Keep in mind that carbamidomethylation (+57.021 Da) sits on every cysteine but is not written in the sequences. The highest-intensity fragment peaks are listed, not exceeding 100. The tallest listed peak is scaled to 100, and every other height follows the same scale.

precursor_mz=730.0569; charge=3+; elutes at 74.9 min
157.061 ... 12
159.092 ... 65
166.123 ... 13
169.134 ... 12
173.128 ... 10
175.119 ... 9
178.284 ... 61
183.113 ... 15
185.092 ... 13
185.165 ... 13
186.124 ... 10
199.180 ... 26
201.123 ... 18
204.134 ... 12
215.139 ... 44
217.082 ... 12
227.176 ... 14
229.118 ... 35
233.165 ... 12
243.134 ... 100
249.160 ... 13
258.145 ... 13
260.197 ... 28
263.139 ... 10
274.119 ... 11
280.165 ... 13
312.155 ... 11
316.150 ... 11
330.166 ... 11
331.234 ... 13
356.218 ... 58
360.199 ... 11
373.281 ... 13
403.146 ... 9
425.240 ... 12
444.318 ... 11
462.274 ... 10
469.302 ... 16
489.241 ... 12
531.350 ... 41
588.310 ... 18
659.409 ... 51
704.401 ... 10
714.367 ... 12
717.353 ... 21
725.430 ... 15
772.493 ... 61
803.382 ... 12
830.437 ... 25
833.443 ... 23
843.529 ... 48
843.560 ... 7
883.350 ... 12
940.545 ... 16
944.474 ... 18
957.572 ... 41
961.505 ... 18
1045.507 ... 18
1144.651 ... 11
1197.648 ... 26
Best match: IELISSSEADWNALQSALLK
P(correct): 99%
Modifications: none
Mass error: +3.0 ppm
Explained intensity: 55%
Cleavages seen: 12 of 19
From protein: Zinc chaperone YeiR (yeiR, P33030)
Residues: 302-321
Neutral mass: 2187.149 Da
Peak assignments:
260.197 y2
373.281 y3
444.318 y4
531.350 y5
659.409 y6
772.493 y7
843.529 y8
957.572 y9
243.134 b2
356.218 b3
469.302 b4
1045.507 b10
940.545 y9-NH3
215.139 a2
173.128 internal IS-CO
183.113 internal IS-H2O
199.180 internal LI-CO
201.123 internal IS
217.082 internal SE
227.176 internal LI
403.146 internal SEAD
159.092 Imm-W

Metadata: Organism: Escherichia coli. The study develops and validates false-discovery-rate estimation for protein-protein interactions identified by crosslinking mass spectrometry in E. coli. In this dataset, complexes affinity-purified from E. coli K12 strains with endogenously SPA-tagged RpoB, NusG or YacL were crosslinked with the photoactivatable crosslinker sulfo-SDA. Crosslinked peptides were separated by size exclusion and acquired per fraction in duplicate injections to map the binding site of YacL on RNA polymerase. Conditions of this sample: run type: fraction series; strain: K12; material: affinity pull-down eluate from cell lysate; genotype: SPA-tagged nusG; treatment: anti-FLAG pull-down, bait NusG; extract: sulfo-SDA crosslinked tryptic peptides, peptide size exclusion fraction; fraction: SEC fraction 07. Enzyme: trypsin. The instrument used was Orbitrap Fusion Lumos.